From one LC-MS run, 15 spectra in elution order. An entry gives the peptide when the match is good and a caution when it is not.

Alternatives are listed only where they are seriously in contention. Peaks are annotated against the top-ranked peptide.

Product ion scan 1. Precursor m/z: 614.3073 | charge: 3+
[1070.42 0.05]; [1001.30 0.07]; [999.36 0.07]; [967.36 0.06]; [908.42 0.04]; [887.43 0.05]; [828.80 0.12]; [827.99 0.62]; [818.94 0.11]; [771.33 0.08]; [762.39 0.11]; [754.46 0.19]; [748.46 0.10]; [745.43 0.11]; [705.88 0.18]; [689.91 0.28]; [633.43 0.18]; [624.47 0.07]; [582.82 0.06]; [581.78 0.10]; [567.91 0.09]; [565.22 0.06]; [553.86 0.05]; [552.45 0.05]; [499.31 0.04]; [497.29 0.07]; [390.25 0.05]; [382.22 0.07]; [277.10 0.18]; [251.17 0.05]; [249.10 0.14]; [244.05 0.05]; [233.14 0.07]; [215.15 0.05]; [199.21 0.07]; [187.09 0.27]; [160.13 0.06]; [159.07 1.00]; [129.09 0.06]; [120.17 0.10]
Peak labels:
382.22,y3 +HLI
497.29,y4 +D
249.10,y4(2+)
771.33,y6 +HH
908.42,y7 +H
633.43,y10(2+) +TQQ
689.91,y11(2+) +L
754.46,y12(2+) +E
827.99,y13(2+) +F
552.45,y13(3+)
187.09,b2 +SV
1070.42,b9
624.47,y10-H2O(2+)
745.43,y12-H2O(2+)
818.94,y13-H2O(2+)
159.07,a2
120.17,Imm-F
Candidate sequences:
* SVFELTQQHHHDHLI (prob. 99%)

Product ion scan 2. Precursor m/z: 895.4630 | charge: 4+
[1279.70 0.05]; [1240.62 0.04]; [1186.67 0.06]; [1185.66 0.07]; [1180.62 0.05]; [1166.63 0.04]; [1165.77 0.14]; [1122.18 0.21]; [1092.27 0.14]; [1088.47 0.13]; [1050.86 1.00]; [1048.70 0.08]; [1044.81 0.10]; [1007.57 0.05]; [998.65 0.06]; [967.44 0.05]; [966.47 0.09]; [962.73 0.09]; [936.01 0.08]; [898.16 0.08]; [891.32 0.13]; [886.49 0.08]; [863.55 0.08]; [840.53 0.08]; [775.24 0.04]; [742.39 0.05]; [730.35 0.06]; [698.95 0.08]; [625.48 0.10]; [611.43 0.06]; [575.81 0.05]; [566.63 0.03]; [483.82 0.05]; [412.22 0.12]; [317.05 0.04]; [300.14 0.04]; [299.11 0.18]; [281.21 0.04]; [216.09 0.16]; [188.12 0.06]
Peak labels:
730.35,y6
966.47,y8 +HV
483.82,y8(2+)
1180.62,y10 +TI
1279.70,y11 +V
840.53,y15(2+)
898.16,y16(2+) +D
962.73,y17(2+) +E
1048.70,y19(2+) +TA
1092.27,y20(2+) +S
1165.77,y21(2+) +F
1050.86,y28(3+)
1088.47,y29(3+) +I
1122.18,y30(3+) +T
216.09,b2 +NT
317.05,b3 +T
575.81,b10(2+)
625.48,b11(2+) +V
698.95,b12(2+) +F
742.39,b13(2+) +S
1007.57,b18(2+)
299.11,b3-H2O
412.22,b4-H2O
188.12,a2
891.32,parent-H2O(4+)
967.44,y8 iso1
Candidate sequences:
* NTTIPTK[Acetyl]HSQVFSTAEDNQSAVTIHVLQGERK (prob. 35%)

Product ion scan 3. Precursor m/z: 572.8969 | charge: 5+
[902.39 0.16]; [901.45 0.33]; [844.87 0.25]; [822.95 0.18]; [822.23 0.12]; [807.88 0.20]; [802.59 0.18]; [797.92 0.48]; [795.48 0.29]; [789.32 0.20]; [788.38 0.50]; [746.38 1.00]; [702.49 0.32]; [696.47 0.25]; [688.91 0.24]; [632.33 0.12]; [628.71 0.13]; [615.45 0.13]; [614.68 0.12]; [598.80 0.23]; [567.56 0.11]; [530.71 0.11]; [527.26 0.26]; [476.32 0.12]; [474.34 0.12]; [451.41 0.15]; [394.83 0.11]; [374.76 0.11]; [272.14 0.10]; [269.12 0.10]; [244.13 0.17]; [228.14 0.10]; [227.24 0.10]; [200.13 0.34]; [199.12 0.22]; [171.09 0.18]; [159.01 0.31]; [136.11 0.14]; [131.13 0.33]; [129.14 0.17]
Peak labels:
474.34,y4
788.38,y7 +GQE
394.83,y7(2+)
901.45,y8 +I
451.41,y8(2+)
822.23,y14(2+)
797.92,y20(3+)
159.01,b2 +SA
272.14,b3 +L
131.13,a2
244.13,a3
136.11,Imm-Y
789.32,y7 iso1
902.39,y8 iso1
Candidate sequences:
* SALPTPHEIRN[Deamidated]HLDDYVIGQEQAKK (prob. 40%)
* SALPTPHEIR[Deamidated]NHLDDYVIGQEQAKK (prob. 35%)
The doubt is over which residue is modified.

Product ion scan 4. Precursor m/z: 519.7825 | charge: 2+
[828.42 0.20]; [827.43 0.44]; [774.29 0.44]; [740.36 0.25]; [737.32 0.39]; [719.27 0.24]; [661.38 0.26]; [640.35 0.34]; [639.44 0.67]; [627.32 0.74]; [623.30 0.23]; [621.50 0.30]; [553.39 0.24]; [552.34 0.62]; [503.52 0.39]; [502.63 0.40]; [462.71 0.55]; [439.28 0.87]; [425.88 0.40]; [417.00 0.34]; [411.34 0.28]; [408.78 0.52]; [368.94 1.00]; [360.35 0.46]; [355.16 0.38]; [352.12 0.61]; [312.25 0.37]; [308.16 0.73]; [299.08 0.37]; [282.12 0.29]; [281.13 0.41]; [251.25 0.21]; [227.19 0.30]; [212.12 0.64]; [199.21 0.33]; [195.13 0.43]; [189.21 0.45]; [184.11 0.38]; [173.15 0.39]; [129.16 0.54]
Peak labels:
189.21,y2 +LG
439.28,y4 +HL
627.32,y6 +ST
740.36,y7 +I
827.43,y8 +S
462.71,y9(2+) +P
212.12,b2 +NP
299.08,b3 +S
737.32,b7
281.13,b3-H2O
719.27,b7-H2O
184.11,a2
828.42,y8 iso1
Candidate sequences:
* NPSISTHLLG (prob. 99%)

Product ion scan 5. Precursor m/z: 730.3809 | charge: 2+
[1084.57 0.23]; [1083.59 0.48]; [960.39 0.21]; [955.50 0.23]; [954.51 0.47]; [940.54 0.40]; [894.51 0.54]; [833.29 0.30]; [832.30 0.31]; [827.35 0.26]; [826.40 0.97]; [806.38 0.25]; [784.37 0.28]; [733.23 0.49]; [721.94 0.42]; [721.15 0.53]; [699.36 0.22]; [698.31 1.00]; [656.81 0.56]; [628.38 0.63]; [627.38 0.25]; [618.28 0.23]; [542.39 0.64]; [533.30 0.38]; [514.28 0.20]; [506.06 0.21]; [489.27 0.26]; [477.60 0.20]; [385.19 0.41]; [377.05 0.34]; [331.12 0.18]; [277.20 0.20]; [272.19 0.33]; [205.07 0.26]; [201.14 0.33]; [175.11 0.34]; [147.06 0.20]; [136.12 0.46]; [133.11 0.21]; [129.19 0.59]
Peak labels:
175.11,y1 +R
272.19,y2 +P
385.19,y3 +L
514.28,y4 +E
627.38,y5 +L
698.31,y6 +A
826.40,y7 +Q
954.51,y8 +K
477.60,y8(2+)
1083.59,y9 +E
542.39,y9(2+)
628.38,y11(2+) +GN[Deamidated]
656.81,y12(2+) +G
205.07,b2 +FG
377.05,b4 +GN[Deamidated]
506.06,b5 +E
721.15,parent-H2O(2+)
699.36,y6 iso1
827.35,y7 iso1
955.50,y8 iso1
1084.57,y9 iso1
Candidate sequences:
* FGGN[Deamidated]EKQALELPR (prob. 98%)

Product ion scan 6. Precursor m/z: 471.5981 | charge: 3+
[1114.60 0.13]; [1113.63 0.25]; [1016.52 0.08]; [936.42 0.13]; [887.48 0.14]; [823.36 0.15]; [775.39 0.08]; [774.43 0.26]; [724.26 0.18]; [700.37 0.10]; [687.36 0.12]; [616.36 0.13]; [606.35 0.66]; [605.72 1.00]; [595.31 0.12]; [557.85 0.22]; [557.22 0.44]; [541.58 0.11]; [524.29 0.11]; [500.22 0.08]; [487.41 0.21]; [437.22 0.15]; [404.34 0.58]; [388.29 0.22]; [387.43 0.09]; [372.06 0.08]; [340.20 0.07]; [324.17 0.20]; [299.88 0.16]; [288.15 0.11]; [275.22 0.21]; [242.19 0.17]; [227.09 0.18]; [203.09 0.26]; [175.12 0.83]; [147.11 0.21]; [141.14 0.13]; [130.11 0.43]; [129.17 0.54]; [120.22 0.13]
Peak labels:
147.11,y1 +K
275.22,y2 +K
388.29,y3 +L
487.41,y4 +V
616.36,y5 +E
687.36,y6 +A
774.43,y7 +S
887.48,y8 +I
1016.52,y9 +Q[Deamidated]
1113.63,y10 +P
557.22,y10(2+)
372.06,y10(3+)
605.72,y11(2+) +P
404.34,y11(3+)
203.09,b2 +MA
129.17,y1-H2O
175.12,a2
775.39,y7 iso1
1114.60,y10 iso1
Candidate sequences:
* MAPPQ[Deamidated]ISAEVLKK (prob. 98%)

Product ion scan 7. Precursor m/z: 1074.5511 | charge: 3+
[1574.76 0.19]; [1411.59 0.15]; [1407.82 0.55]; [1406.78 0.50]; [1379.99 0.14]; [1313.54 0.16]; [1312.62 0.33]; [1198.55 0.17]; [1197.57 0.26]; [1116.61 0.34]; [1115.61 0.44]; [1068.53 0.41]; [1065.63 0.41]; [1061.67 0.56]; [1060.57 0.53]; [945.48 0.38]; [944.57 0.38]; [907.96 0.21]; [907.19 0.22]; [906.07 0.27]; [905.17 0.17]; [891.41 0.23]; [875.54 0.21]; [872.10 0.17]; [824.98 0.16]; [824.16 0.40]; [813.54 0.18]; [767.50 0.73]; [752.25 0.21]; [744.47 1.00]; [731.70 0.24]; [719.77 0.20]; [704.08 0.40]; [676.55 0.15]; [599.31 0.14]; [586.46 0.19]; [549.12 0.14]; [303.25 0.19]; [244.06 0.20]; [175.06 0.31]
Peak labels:
175.06,y1 +R
303.25,y2 +K
549.12,y9(2+)
1197.57,y10 +T
599.31,y10(2+)
1312.62,y11 +D
1411.59,y12 +V
1574.76,y13 +Y
1407.82,y25(2+)
676.55,b6
813.54,b7 +H
586.46,b11(2+)
731.70,b13(2+) +YQ
767.50,b14(2+) +A
824.16,b15(2+) +I
1068.53,parent-H2O(3+)
1198.55,y10 iso1
1313.54,y11 iso1
Candidate sequences:
* HRIVGIHTEGAYQAIYVDTPGLHMEEKR with an M+1 precursor (prob. 99%)

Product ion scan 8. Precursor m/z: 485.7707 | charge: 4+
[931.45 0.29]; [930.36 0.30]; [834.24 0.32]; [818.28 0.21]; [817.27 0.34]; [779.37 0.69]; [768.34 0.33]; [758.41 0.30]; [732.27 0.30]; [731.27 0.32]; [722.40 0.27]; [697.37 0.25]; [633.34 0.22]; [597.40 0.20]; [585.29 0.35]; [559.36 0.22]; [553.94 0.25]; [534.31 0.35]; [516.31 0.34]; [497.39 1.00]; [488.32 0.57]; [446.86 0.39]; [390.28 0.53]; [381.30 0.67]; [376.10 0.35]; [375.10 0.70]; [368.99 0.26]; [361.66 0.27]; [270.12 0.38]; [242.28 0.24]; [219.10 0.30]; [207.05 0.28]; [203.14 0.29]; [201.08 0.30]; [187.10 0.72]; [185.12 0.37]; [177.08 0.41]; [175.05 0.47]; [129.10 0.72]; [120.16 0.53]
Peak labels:
175.05,y1 +R
585.29,y5
722.40,y6 +H
361.66,y6(2+)
779.37,y7 +G
390.28,y7(2+)
446.86,y8(2+) +I
497.39,y9(2+) +T
553.94,y10(2+) +L
597.40,y11(2+) +S
242.28,b2 +KI
633.34,b5 +FED
930.36,b8-NH3
834.24,b7 or b15(2+)
120.16,Imm-F
Candidate sequences:
* KIFEDNSLTIGHTPLVR (prob. 99%)

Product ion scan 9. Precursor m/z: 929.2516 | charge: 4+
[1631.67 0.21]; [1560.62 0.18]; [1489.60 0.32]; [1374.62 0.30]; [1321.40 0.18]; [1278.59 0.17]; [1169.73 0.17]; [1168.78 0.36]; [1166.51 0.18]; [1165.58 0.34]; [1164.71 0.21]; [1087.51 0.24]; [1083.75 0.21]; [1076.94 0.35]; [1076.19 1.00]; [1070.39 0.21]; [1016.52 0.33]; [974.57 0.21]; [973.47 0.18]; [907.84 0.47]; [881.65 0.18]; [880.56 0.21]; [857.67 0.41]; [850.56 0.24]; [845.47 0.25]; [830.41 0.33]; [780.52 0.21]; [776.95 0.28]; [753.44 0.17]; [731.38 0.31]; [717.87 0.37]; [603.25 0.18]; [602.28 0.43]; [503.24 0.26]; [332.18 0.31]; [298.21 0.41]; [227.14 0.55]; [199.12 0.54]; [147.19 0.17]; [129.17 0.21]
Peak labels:
147.19,y1 +K
857.67,y9
1076.19,y21(2+)
1168.78,y23(2+) +GQ
850.56,y25(3+) +IV
907.84,y27(3+) +GD
332.18,b6(2+)
880.56,b8 +FA
1165.58,b11 +IGD
1278.59,b12 +I
830.41,b16(2+)
845.47,b24(3+)
129.17,y1-H2O
199.12,b2-NH3
298.21,b3-NH3
1070.39,b31-H2O(3+)
717.87,b14(2+) or y21(3+)
1166.51,b11 iso1
Candidate sequences:
* TNVPHIFAIGDIVGQPMLAHKGVHEGHVAAEVIAGK with an M+1 precursor (prob. 90%)

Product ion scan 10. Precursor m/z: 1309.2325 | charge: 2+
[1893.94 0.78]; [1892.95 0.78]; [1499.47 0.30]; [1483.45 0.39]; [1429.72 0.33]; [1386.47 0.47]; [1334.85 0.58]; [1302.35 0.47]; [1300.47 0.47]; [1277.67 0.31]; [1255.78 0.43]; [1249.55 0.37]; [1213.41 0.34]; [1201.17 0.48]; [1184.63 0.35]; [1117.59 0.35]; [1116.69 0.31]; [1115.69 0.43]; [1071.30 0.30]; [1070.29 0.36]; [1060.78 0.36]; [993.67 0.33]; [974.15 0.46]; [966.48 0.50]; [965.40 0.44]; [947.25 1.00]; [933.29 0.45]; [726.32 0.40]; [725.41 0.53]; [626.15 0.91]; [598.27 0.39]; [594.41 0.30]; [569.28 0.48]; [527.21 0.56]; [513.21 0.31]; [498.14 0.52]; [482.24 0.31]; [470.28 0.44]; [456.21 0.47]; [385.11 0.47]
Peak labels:
1184.63,y10
1255.78,y11 +A
1483.45,y13 +N[Deamidated]I
1892.95,y17
947.25,y17(2+)
1060.78,y20(2+) +AGV
385.11,b4
498.14,b5 +I
569.28,b6 +A
626.15,b7 +G
725.41,b8 +V
1249.55,b13
1117.59,y21(2+) or b12-NH3
1300.47,parent-H2O(2+)
1893.94,y17 iso1
Candidate sequences:
* VVADIAGVPAQIN[Deamidated]IAEVRKPELDAK (prob. 65%)
* VVADIAGVPAQ[Deamidated]INIAEVRKPELDAK (prob. 20%)
The doubt is over which residue is modified.

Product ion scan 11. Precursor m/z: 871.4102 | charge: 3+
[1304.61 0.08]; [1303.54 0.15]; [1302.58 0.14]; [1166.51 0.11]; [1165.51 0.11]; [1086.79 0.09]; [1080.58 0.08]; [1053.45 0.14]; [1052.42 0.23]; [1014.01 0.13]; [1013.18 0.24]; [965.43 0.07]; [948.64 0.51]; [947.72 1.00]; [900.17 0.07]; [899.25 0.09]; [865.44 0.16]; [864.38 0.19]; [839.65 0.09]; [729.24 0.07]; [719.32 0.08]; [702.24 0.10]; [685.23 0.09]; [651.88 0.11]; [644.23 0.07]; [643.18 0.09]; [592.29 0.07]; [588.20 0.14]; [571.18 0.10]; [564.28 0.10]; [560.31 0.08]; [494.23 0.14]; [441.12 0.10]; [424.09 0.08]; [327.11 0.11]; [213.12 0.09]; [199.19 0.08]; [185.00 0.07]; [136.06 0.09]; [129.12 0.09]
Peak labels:
494.23,y4
864.38,y8
965.43,y9 +T
1052.42,y10 +S
1165.51,y11 +L
1302.58,y12 +H
651.88,y12(2+)
899.25,y18(2+)
947.72,y19(2+) +P
1013.18,y20(2+) +M
1086.79,y21(2+) +F
213.12,b2 +PD
327.11,b3 +N
441.12,b4 +N
588.20,b5 +F
719.32,b6 +M
592.29,y5-NH3
424.09,b4-NH3
571.18,b5-NH3
702.24,b6-NH3
185.00,a2
560.31,a5
1053.45,y10 iso1
Candidate sequences:
* PDNNFMPGAGPLVHLSTPSADMSTR (prob. 99%)

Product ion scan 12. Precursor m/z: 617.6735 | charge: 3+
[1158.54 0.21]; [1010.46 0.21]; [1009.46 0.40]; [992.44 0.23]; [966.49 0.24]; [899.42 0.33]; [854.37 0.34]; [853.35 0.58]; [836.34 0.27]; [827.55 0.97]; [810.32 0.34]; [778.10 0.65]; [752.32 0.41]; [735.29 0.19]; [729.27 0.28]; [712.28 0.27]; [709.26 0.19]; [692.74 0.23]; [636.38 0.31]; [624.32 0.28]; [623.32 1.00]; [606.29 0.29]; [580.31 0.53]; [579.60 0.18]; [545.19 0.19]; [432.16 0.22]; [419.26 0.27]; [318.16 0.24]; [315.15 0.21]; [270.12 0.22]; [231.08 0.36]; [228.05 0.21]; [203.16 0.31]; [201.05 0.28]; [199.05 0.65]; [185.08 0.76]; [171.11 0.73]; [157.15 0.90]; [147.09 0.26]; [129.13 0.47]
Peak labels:
147.09,y1 +K
318.16,y2 +K[Carbamyl]
419.26,y3 +T
623.32,y5 +GF
752.32,y6 +E
853.35,y7 +T
1009.46,y9 +GV
185.08,b2 +AL
729.27,b7
899.42,b9 +IG
129.13,y1-H2O
735.29,y6-NH3
836.34,y7-NH3
992.44,y9-NH3
712.28,b7-NH3
157.15,a2
270.12,a3
624.32,y5 iso1
854.37,y7 iso1
1010.46,y9 iso1
Candidate sequences:
* ALLNSMVIGVTEGFTK[Carbamyl]K (prob. 90%)

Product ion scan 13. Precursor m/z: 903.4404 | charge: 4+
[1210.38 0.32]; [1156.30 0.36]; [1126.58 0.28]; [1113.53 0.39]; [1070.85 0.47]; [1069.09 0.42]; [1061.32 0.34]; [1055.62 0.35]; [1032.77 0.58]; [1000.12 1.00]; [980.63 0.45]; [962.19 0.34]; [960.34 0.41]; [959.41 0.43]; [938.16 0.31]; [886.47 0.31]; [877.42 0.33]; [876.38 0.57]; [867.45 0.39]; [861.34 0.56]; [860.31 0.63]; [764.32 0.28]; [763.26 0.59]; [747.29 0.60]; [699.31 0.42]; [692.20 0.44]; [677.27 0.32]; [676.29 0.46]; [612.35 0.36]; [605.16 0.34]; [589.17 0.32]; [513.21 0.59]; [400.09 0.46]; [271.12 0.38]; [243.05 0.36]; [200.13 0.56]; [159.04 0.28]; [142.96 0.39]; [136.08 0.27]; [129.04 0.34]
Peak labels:
589.17,y5
676.29,y6 +S
747.29,y7 +A
860.31,y8 +I
959.41,y9 +V
1000.12,y27(3+)
1070.85,y29(3+) +LV
1113.53,y30(3+) +E
1156.30,y32(3+) +GA
142.96,b2 +AA
200.13,b3 +G
271.12,b4 +A
136.08,b4(2+)
400.09,b5 +E
513.21,b6 +L
612.35,b7 +V
Candidate sequences:
* AAGAELVGMEDLADQIKKGEM[Oxidation]N[Deamidated]FDVVIASPDAMR with an M+2 precursor (prob. 30%)
* AAGAELVGM[Oxidation]EDLADQIKKGEMNFDVVIASPDAMR with an M+3 precursor (prob. 20%)
* AAGAELVGMEDLADQIKKGEM[Oxidation]NFDVVIASPDAMR with an M+3 precursor (prob. 20%)
* AAGAELVGMEDLADQ[Deamidated]IKKGEM[Oxidation]NFDVVIASPDAMR with an M+2 precursor (prob. 15%)

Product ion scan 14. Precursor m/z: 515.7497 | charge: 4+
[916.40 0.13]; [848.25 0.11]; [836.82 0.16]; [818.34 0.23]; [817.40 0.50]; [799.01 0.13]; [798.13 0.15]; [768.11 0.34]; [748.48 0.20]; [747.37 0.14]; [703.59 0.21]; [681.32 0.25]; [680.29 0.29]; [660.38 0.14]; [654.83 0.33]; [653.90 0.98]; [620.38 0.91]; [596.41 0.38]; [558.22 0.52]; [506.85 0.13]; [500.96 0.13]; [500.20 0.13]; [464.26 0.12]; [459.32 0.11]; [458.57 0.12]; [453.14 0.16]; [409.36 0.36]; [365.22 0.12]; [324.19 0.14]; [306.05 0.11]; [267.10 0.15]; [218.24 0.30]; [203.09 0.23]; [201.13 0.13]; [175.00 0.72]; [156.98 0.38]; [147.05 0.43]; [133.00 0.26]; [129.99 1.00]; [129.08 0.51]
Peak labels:
147.05,y1 +K
218.24,y2 +A
365.22,y3 +F
464.26,y4 +V
680.29,y6 +SE
817.40,y7 +H
409.36,y7(2+)
916.40,y8 +V
596.41,y10(2+) +FQ
653.90,y11(2+) +N[Deamidated]
703.59,y12(2+) +V
768.11,y13(2+) +E
836.82,y14(2+) +H
558.22,y14(3+)
203.09,b2 +TT
848.25,b15(2+)
129.08,y1-H2O
201.13,y2-NH3
175.00,a2
500.20,b9-NH3(2+) or b9-H2O(2+)
818.34,y7 iso1
Candidate sequences:
* TTGEHEVN[Deamidated]FQVHSEVFAK (prob. 85%)
* TTGEHEVNFQ[Deamidated]VHSEVFAK (prob. 10%)
The doubt is over which residue is modified.

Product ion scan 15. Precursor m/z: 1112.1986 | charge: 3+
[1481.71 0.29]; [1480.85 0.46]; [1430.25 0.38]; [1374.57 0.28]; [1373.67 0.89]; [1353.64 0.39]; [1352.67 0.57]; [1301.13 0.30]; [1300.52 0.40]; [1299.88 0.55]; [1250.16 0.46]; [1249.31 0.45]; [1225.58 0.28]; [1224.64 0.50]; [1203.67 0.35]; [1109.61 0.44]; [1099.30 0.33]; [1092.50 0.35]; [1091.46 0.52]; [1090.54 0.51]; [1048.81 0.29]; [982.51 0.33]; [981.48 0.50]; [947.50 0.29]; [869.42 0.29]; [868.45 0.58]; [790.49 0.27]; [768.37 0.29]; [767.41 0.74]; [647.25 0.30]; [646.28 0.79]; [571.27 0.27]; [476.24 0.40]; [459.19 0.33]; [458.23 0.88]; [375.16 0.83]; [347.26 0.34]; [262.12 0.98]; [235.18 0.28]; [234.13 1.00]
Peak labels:
646.28,y5
1090.54,y9
1203.67,y10 +I
947.50,y16(2+)
1048.81,y18(2+) +SD
1099.30,y19(2+) +T
1299.88,y23(2+)
1373.67,y24(2+) +F
1430.25,y25(2+) +L
1480.85,y26(2+) +T
262.12,b2 +NF
375.16,b3 +I
476.24,b4 +T
458.23,b4-H2O
571.27,b5-H2O
234.13,a2
347.26,a3
459.19,b4-H2O iso1
647.25,y5 iso1
Candidate sequences:
* NFITLFTGN[Deamidated]ETSDTWFNAAIAMNKPWSEK (prob. 50%)
* NFITLFTGNETSDTWFN[Deamidated]AAIAMNKPWSEK (prob. 25%)
The doubt is over which residue is modified.

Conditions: Digestion: trypsin. Acquisition details: instrument Orbitrap Fusion, fragmentation HCD. Expect fragment mass errors of up to 0.5 m/z.